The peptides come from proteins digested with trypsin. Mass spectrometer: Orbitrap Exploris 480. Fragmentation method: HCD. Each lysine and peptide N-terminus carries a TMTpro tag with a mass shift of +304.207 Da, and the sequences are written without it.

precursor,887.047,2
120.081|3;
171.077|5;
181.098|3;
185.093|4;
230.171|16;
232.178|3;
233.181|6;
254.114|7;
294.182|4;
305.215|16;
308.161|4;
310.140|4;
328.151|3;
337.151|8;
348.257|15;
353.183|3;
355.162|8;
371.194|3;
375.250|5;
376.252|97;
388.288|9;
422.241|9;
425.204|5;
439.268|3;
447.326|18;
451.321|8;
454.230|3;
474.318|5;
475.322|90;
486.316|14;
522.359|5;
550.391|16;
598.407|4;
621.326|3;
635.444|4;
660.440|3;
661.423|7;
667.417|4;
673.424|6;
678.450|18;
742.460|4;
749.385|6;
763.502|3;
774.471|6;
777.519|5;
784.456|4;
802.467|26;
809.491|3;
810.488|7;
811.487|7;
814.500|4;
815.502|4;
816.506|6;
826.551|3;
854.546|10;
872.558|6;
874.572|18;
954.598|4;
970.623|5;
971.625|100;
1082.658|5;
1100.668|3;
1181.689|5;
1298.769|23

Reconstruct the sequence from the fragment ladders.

The precursor is at m/z 887.047, its charge is 2+, and its neutral mass is 1772.079 Da.

Starting from water plus a proton (19.018), the y series reads from the C-terminus:
y2 550.391: +531.373 = a gap that could be K(+304.21) + V
y3 678.450: +128.059 = Q
y4 777.519: +99.069 = V
y5 874.572: +97.053 = P
y6 971.625: +97.053 = P
y7 1100.668: +129.043 = E
y9 1298.769: +198.101 = a gap that could be P + T
MH+ - last y ion: 474.32 = a gap that could be A + V, or G + L/I, after taking off the terminal +304.21

b series read N-terminus first; origin at a proton (1.007):
b1 376.252: +375.245 = A with the terminal +304.21
b2 475.322: +99.070 = V
b4 673.424: +198.102 = a gap that could be P + T
b5 802.467: +129.043 = E

Partial sequence: AV(198.102 Da)EPPVQ(531.373 Da).

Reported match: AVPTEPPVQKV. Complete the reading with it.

Gap 198.102 -> PT (198.100)
Gap 531.373 -> K[+304.2071]V (531.371)
The peptide's calculated mass is 1772.069 Da.

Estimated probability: 99%
Explained peaks:
971.63 → y6
376.25 → b1
475.32 → b2
802.47 → b5
1298.77 → y9
447.33 → a2
678.45 → y3
874.57 → y5
550.39 → y2
305.22 → whole tag
348.26 → a1
486.32 → y6²⁺
854.55 → int. PPVQK
422.24 → int. PPVQ
661.42 → y3-NH3
774.47 → a5
673.42 → b4
777.52 → y4
425.20 → int. PTEP
1082.66 → y7-H2O
784.46 → b5-H2O
294.18 → int. PPV
954.60 → y6-NH3
310.14 → int. PTE-H2O
621.33 → int. PTEPPV
1100.67 → y7
660.44 → y3-H2O
328.15 → int. PTE